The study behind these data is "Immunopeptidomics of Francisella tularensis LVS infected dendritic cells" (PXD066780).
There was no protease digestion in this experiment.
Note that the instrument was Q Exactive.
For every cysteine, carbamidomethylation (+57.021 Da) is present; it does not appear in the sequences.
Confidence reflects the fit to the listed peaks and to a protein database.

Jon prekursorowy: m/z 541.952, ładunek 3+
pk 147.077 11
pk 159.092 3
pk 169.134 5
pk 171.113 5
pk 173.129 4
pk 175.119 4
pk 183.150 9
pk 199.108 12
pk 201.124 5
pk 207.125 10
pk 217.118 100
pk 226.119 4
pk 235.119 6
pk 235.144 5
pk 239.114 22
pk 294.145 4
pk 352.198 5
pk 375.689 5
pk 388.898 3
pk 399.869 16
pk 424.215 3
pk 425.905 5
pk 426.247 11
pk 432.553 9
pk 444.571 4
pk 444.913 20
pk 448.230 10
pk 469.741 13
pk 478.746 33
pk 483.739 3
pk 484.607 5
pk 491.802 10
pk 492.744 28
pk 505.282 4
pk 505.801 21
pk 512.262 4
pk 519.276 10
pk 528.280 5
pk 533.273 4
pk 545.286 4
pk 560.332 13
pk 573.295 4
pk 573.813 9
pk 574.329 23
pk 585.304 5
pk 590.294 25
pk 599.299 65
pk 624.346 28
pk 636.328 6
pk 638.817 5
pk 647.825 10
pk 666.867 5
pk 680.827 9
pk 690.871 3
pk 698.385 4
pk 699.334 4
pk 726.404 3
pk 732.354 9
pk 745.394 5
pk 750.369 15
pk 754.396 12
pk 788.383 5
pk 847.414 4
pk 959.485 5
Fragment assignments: y2+ = 217.118 | b2+ = 239.114 | b3+ = 352.198 | b5+ = 636.328 | b6+ = 750.369 | b6++ = 375.689 | b7+ = 847.414 | b7++ = 424.215 | b8++ = 492.744 | b10++ = 599.299 | b11++ = 647.825 | y2-H2O+ = 199.108 | b6-H2O+ = 732.354 | b8-H2O++ = 483.739 | b9-H2O++ = 533.273 | b10-H2O++ = 590.294 | b11-H2O++ = 638.817 | internal PH-CO = 207.125 | internal PH = 235.119 | internal NPHV = 448.230 | internal LFHN = 512.262 | internal PHVNP = 545.286
Rank 1: HTLFHNPHVNPLPT
ID confidence: secure, 99%
Alternative assignments: none close
Mods: none; Theoretical neutral mass: 1622.8318 Da; Matched intensity: 49%; Backbone bonds with an ion: 9 of 13; Measured neutral mass: 1622.834 Da; Order not fixed by the main ion series: H1-T2, F4-H5, V9-N10, P13-T14